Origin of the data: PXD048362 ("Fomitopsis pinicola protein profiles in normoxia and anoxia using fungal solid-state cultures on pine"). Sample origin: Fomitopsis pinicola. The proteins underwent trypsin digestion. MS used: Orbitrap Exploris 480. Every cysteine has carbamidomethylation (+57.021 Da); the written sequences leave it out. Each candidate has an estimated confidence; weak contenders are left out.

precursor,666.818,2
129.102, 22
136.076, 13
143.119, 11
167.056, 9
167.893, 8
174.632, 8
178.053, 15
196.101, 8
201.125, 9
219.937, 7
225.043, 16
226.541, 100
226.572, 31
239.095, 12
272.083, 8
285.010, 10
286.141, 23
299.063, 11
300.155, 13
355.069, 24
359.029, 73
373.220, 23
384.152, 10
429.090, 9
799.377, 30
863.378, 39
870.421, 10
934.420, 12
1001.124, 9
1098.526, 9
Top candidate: VADLAPMM(ox)DPTR
Match confidence: tentative
Runners-up: VADLAPM(ox)MDPTR, doubtful
The site of the modification is ambiguous.
Measured neutral mass: 1331.621 Da
Matched peaks for the leading candidate: 373.220 y3, 863.378 y7, 934.420 y8, 286.141 b3, 799.377 y7-CH4SO, 1098.526 y10-CH4SO, 143.119 a2